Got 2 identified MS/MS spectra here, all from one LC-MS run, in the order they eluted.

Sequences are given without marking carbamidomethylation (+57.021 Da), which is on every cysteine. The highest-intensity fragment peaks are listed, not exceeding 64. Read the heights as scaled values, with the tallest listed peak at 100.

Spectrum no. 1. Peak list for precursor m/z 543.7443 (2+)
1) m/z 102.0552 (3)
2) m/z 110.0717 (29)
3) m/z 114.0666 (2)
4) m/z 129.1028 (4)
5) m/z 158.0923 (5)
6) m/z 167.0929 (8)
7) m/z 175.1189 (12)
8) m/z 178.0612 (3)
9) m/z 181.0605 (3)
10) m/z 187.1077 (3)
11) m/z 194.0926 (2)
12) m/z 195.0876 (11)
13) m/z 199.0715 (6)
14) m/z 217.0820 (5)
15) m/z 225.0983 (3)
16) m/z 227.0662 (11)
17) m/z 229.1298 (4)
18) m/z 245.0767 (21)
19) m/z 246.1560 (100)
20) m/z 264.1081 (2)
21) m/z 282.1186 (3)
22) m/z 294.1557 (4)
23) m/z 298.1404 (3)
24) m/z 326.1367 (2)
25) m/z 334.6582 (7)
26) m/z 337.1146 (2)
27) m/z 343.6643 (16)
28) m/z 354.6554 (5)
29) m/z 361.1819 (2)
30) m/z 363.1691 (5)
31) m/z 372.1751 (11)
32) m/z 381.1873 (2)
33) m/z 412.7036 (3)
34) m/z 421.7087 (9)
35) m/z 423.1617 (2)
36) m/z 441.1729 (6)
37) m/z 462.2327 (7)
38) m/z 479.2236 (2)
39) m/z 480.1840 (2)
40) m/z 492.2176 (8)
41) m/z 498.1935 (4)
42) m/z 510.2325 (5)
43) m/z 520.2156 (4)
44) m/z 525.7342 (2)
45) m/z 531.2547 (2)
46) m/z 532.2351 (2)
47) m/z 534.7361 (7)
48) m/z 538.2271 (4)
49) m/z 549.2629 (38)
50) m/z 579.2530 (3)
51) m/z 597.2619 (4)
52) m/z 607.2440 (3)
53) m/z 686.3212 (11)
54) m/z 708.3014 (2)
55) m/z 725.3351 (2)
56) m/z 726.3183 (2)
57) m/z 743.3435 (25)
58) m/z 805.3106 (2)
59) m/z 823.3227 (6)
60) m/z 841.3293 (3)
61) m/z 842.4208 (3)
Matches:
1. EDVGHSTDAR, high
Elemental formula: C42H67N15O19; Theoretical neutral mass: 1085.4738 Da
What each peak is:
1) m/z 102.0552 (3) a1
2) m/z 110.0717 (29) immonium H
3) m/z 114.0666 (2) ?
4) m/z 129.1028 (4) ?
5) m/z 158.0923 (5) y1-NH3
6) m/z 167.0929 (8) int. GH-CO
7) m/z 175.1189 (12) y1
8) m/z 178.0612 (3) ?
9) m/z 181.0605 (3) ?
10) m/z 187.1077 (3) ?
11) m/z 194.0926 (2) ?
12) m/z 195.0876 (11) int. GH
13) m/z 199.0715 (6) ?
14) m/z 217.0820 (5) a2
15) m/z 225.0983 (3) int. HS
16) m/z 227.0662 (11) b2-H2O
17) m/z 229.1298 (4) y2-NH3
18) m/z 245.0767 (21) b2
19) m/z 246.1560 (100) y2
20) m/z 264.1081 (2) int. GHS-H2O
21) m/z 282.1186 (3) int. GHS
22) m/z 294.1557 (4) int. VGH
23) m/z 298.1404 (3) ?
24) m/z 326.1367 (2) b3-H2O
25) m/z 334.6582 (7) y6-H2O^2+
26) m/z 337.1146 (2) ?
27) m/z 343.6643 (16) y6^2+
28) m/z 354.6554 (5) ?
29) m/z 361.1819 (2) y3
30) m/z 363.1691 (5) y7-H2O^2+
31) m/z 372.1751 (11) y7^2+
32) m/z 381.1873 (2) int. VGHS
33) m/z 412.7036 (3) y8-H2O^2+
34) m/z 421.7087 (9) y8^2+
35) m/z 423.1617 (2) ?
36) m/z 441.1729 (6) int. HSTD
37) m/z 462.2327 (7) y4
38) m/z 479.2236 (2) y9^2+
39) m/z 480.1840 (2) ?
40) m/z 492.2176 (8) ?
41) m/z 498.1935 (4) ?
42) m/z 510.2325 (5) a5
43) m/z 520.2156 (4) b5-H2O
44) m/z 525.7342 (2) ?
45) m/z 531.2547 (2) y5-H2O
46) m/z 532.2351 (2) y5-NH3
47) m/z 534.7361 (7) prec-H2O^2+
48) m/z 538.2271 (4) b5
49) m/z 549.2629 (38) y5
50) m/z 579.2530 (3) ?
51) m/z 597.2619 (4) ?
52) m/z 607.2440 (3) b6-H2O
53) m/z 686.3212 (11) y6
54) m/z 708.3014 (2) b7-H2O
55) m/z 725.3351 (2) y7-H2O
56) m/z 726.3183 (2) ?
57) m/z 743.3435 (25) y7
58) m/z 805.3106 (2) ?
59) m/z 823.3227 (6) b8-H2O
60) m/z 841.3293 (3) b8
61) m/z 842.4208 (3) ?

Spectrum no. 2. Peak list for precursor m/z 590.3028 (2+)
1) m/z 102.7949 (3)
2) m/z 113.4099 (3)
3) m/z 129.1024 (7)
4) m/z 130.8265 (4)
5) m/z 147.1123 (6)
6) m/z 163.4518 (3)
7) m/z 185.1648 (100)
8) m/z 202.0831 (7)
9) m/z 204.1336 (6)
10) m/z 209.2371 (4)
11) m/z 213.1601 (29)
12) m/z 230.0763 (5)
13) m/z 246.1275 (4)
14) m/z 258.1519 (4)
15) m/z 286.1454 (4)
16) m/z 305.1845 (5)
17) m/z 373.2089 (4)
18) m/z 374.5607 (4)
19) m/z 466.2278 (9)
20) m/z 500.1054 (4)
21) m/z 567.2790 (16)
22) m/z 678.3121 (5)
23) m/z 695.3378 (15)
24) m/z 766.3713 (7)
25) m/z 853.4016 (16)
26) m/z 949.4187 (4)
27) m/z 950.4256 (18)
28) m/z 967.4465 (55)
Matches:
1. IVNSAQTGS(fo)FK, fairly high
Elemental formula: C51H82N14O18; Theoretical neutral mass: 1178.5932 Da
What each peak is:
1) m/z 102.7949 (3) ?
2) m/z 113.4099 (3) ?
3) m/z 129.1024 (7) y1-H2O
4) m/z 130.8265 (4) ?
5) m/z 147.1123 (6) y1
6) m/z 163.4518 (3) ?
7) m/z 185.1648 (100) a2
8) m/z 202.0831 (7) int. NS
9) m/z 204.1336 (6) ?
10) m/z 209.2371 (4) ?
11) m/z 213.1601 (29) b2
12) m/z 230.0763 (5) ?
13) m/z 246.1275 (4) ?
14) m/z 258.1519 (4) ?
15) m/z 286.1454 (4) ?
16) m/z 305.1845 (5) ?
17) m/z 373.2089 (4) ?
18) m/z 374.5607 (4) ?
19) m/z 466.2278 (9) y4
20) m/z 500.1054 (4) ?
21) m/z 567.2790 (16) y5
22) m/z 678.3121 (5) y6-NH3
23) m/z 695.3378 (15) y6
24) m/z 766.3713 (7) y7
25) m/z 853.4016 (16) y8
26) m/z 949.4187 (4) ?
27) m/z 950.4256 (18) y9-NH3
28) m/z 967.4465 (55) y9

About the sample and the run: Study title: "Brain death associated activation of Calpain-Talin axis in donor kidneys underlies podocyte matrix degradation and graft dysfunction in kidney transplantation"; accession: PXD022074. The sample was sourced from Homo sapiens. Conditions of this sample: run type: fraction series; material: kidney cortex biopsy, pooled; fraction: gel slice 24. Enzyme used for proteolysis: trypsin. The mass spectrometer used for acquisition was Q Exactive HF.